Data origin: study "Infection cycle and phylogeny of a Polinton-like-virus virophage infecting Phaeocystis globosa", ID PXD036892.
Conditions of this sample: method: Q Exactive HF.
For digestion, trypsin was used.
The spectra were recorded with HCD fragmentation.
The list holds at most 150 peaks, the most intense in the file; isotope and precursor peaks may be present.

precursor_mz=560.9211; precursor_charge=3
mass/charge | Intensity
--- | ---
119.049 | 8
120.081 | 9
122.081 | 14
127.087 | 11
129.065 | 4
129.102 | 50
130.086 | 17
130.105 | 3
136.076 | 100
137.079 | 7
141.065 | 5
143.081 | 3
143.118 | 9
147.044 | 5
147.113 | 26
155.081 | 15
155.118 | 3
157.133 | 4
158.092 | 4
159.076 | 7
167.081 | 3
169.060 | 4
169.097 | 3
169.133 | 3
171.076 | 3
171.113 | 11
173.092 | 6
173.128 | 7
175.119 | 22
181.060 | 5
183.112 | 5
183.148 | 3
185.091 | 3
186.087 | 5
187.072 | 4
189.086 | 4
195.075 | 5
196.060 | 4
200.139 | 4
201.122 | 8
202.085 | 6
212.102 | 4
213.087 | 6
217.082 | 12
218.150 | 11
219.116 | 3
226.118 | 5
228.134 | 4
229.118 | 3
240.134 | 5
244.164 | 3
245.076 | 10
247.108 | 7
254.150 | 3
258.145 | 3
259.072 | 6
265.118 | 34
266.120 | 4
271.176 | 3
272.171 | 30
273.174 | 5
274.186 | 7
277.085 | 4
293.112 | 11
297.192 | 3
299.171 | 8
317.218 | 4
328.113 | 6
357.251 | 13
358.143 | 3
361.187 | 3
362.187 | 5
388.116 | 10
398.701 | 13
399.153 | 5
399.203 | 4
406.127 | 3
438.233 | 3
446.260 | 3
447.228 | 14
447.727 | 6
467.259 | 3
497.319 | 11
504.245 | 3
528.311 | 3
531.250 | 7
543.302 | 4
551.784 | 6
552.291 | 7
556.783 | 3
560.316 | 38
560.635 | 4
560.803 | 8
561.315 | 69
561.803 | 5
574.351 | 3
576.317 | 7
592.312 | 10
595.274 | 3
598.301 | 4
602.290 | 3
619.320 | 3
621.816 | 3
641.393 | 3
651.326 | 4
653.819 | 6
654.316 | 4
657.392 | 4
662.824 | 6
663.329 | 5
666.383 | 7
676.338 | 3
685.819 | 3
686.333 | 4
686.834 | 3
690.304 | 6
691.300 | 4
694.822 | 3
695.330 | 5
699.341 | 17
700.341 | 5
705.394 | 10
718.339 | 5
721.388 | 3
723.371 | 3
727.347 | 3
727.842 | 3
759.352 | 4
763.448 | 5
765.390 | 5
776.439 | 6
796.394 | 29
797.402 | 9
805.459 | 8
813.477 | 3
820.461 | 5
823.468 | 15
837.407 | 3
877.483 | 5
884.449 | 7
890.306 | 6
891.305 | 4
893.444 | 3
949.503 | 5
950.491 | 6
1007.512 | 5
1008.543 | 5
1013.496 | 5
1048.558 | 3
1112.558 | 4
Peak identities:
m/z 147.113: y1+ +K
m/z 218.150: y2+ +A
m/z 317.218: y3+ +V
m/z 446.260: y4+ +E
m/z 574.351: y5+ +K
m/z 721.388: y6+ +M(+15.99)
m/z 884.449: y7+ +Y
m/z 1013.496: y8+ +E
m/z 1112.558: y9+ +V
m/z 556.783: y9++
m/z 694.822: y11++ +EM(+15.99)
m/z 759.352: y12++ +E
m/z 293.112: b2+ +YE
m/z 129.102: y1-H2O+
m/z 130.086: y1-NH3+
m/z 200.139: y2-H2O+
m/z 201.122: y2-NH3+
m/z 657.392: y6-CH4SO+
m/z 949.503: y8-CH4SO+
m/z 1048.558: y9-CH4SO+
m/z 662.824: y11-CH4SO++
m/z 685.819: y11-H2O++
m/z 727.347: y12-CH4SO++
m/z 265.118: a2+
m/z 388.116: internal-EEM(+15.99)-H2O
m/z 406.127: internal-EEM(+15.99)
m/z 504.245: internal-M(+15.99)KEV
m/z 136.076: immonium Y
m/z 130.105: y1-H2O+ isotope
m/z 137.079: immonium Y isotope
m/z 266.120: a2+ isotope
m/z 663.329: y11-CH4SO++ isotope
m/z 727.842: y12-CH4SO++ isotope
Proposed peptide: YEEM(+15.99)VEYM(+15.99)KEVAK
Est. probability: 99%
PTMs: oxidation on M4 and oxidation on M8
Chemical formula: C73H113N15O26S2
Monoisotopic mass: 1679.7423 Da
Mass error: -0.5 ppm
Bonds covered: 11 of 12
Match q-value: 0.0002
Order not fixed by the main ion series: E3-M4